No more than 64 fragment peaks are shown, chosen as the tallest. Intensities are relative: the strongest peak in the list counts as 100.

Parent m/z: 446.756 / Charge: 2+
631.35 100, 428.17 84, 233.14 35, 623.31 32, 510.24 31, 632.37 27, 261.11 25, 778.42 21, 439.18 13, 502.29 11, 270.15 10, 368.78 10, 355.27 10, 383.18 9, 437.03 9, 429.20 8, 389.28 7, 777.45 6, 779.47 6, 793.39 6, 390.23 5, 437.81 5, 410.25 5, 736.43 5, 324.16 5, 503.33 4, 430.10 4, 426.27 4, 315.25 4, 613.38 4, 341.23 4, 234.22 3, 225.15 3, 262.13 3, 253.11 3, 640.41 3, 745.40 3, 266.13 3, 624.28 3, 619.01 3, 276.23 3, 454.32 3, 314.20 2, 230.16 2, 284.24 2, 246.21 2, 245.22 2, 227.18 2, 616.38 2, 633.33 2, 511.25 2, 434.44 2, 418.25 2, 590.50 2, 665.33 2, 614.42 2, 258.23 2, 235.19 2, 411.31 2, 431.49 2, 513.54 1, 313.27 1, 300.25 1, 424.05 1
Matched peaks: 253.11 (y2+ +HP); 439.18 (y3+ +W); 510.24 (y4+ +A); 623.31 (y5+ +I); 736.43 (y6+ +I); 368.78 (y6++); 793.39 (y7+ +G); 270.15 (b3+ +VGI); 383.18 (b4+ +I); 454.32 (b5+ +A); 640.41 (b6+ +W); 777.45 (b7+ +H); 355.27 (a4+); 426.27 (a5+); 511.25 (y4+ isotope); 624.28 (y5+ isotope)
Match: VGIIAWHP (99%)
Bonds covered: 7 of 7; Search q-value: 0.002; Source protein: Coronin-1B (CORO1B, Q9BR76); Protein's organism: Homo sapiens

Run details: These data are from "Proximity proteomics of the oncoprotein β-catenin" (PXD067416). The origin of the sample is Homo sapiens. The sample: strain: HEK293T; material: cells, streptavidin pull-down of biotinylated proteins; treatment: biotin; dose: 50 µM biotin; time: 18 h biotin labelling; medium: DMEM with 10% fetal bovine serum. Protease for the digest: trypsin. Acquisition: CID on LTQ Orbitrap Velos. Expect fragment mass errors of up to 0.5 m/z.